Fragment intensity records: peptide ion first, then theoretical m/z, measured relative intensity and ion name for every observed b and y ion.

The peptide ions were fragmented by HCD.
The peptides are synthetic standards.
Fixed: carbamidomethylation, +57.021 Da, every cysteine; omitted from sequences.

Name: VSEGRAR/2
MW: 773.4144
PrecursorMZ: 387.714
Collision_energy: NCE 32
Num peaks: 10
175.1190 100 y1
187.1077 30 b2
230.1430 82 y4^2
246.1561 20 y2
294.6642 20 y5^2
338.1803 91 y6^2
459.2786 18 y4
529.2729 25 b5
588.3212 27 y5
675.3533 77 y6

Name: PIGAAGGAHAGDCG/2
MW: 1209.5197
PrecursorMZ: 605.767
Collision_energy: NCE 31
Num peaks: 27
211.1441 35 b2
236.0699 8 y2
268.1656 20 b3
339.2027 17 b4
351.0969 2 y3
366.6930 4 b9^2
402.2116 2 b10^2
408.1183 2 y4
410.2398 9 b5
430.7223 2 b11^2
479.1555 6 y5
488.2358 6 b12^2
557.2407 4 y13^2
568.2511 3 b13^2
595.3198 2 b8
616.2144 14 y6
687.2515 3 y7
732.3787 6 b9
744.2729 6 y8
801.2944 27 y9
803.4158 3 b10
860.4373 1 b11
872.3315 28 y10
943.3687 10 y11
975.4643 3 b12
1000.3901 100 y12
1113.4742 15 y13

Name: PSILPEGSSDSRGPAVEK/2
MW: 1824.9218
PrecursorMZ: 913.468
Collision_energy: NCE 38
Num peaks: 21
147.1128 4 y1
185.0921 83 b2
276.1554 5 y2
298.1761 100 b3
375.2238 4 y3
411.2602 11 b4
543.3137 2 y5
595.2940 5 y12^2
600.3351 8 y6
659.8153 2 y13^2
708.3417 22 y14^2
764.8837 5 y15^2
843.4683 52 y8
958.4952 3 y9
1045.5272 5 y10
1132.5593 5 y11
1189.5808 22 y12
1318.6233 9 y13
1380.6754 1 b14
1415.6761 87 y14
1528.7601 6 y15

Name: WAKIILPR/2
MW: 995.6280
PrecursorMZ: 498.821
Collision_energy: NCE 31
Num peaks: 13
175.1190 4 y1
258.1237 13 b2
272.1717 13 y2
306.2156 1 y5^2
370.2631 33 y6^2
385.2558 20 y3
386.2187 7 b3
405.7816 11 y7^2
498.3398 100 y4
611.4239 94 y5
725.4709 2 b6
739.5189 55 y6
810.5560 34 y7

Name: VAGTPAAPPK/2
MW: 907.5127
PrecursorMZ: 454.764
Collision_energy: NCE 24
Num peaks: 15
147.1128 1 y1
171.1128 53 b2
228.1343 8 b3
244.1656 2 y2
290.6763 11 y6^2
329.1819 26 b4
341.2183 31 y3
405.2294 1 y9^2
412.2554 3 y4
483.2926 2 y5
568.3090 3 b7
580.3453 93 y6
681.3930 6 y7
738.4145 100 y8
809.4516 42 y9

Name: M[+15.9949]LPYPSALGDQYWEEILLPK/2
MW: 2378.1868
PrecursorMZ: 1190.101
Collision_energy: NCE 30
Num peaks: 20
147.1128 10 y1
244.1656 100 y2
261.1267 82 b2
357.2496 21 y3
358.1795 25 b3
470.3337 12 y4
521.2429 17 b4
583.4178 5 y5
776.3647 9 b7
841.5029 5 y7
889.4488 10 b8
929.9829 54 y16^2
1027.5823 10 y8
1060.0410 18 y18^2
1189.5558 3 b11
1318.7042 8 y10
1433.7311 4 y11
1490.7526 20 y12
1603.8367 10 y13
1858.9585 15 y16

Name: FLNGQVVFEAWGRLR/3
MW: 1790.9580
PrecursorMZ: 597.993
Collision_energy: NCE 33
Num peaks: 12
175.1190 9 y1
261.1598 10 b2
379.7246 4 y6^2
517.7802 7 y8^2
567.3143 14 y9^2
616.8486 15 y10^2
680.8779 12 y11^2
709.3886 30 y12^2
766.4100 100 y13^2
822.9521 17 y14^2
1034.5530 3 y8
1133.6215 2 y9

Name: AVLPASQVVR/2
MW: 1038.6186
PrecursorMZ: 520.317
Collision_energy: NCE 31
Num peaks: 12
171.1128 35 b2
175.1190 4 y1
274.1874 1 y2
284.1969 10 b3
373.2558 1 y3
378.7218 100 y7^2
435.2638 27 y8^2
501.3144 2 y4
588.3464 12 y5
659.3835 12 y6
756.4363 93 y7
869.5203 9 y8

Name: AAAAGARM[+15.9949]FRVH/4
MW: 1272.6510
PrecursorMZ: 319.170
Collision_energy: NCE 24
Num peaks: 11
143.0815 31 b2
156.0768 4 y1
214.1186 1 b3
330.5081 1 y8^3
354.1871 14 y9^3
377.8662 24 y10^3
401.5452 3 y11^3
466.7478 3 y7^2
495.2585 64 y8^2
530.7771 100 y9^2
566.2957 27 y10^2

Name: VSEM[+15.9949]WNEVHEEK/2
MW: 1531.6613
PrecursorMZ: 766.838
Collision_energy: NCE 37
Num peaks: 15
147.1128 24 y1
187.1077 19 b2
276.1554 23 y2
316.1503 17 b3
405.1980 23 y3
463.1857 12 b4
542.2569 100 y4
609.2664 24 y9^2
641.3253 37 y5
717.3037 6 y11^2
770.3679 24 y6
884.4108 54 y7
892.3505 3 b7
1070.4901 51 y8
1217.5255 8 y9

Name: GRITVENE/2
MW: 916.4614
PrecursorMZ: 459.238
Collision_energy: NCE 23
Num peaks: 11
148.0604 31 y1
214.1299 4 b2
262.1034 33 y2
264.1686 3 b5^2
327.2139 4 b3
328.6899 9 b6^2
391.1460 6 y3
428.2616 16 b4
527.3300 67 b5
656.3726 100 b6
770.4155 44 b7

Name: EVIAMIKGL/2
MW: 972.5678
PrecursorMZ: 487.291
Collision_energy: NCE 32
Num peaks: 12
132.1019 11 y1
189.1234 4 y2
229.1183 56 b2
281.1751 2 y5^2
317.2183 100 y3
342.2024 6 b3
413.2395 4 b4
430.3024 37 y4
544.2800 2 b5
561.3429 43 y5
632.3800 78 y6
745.4641 31 y7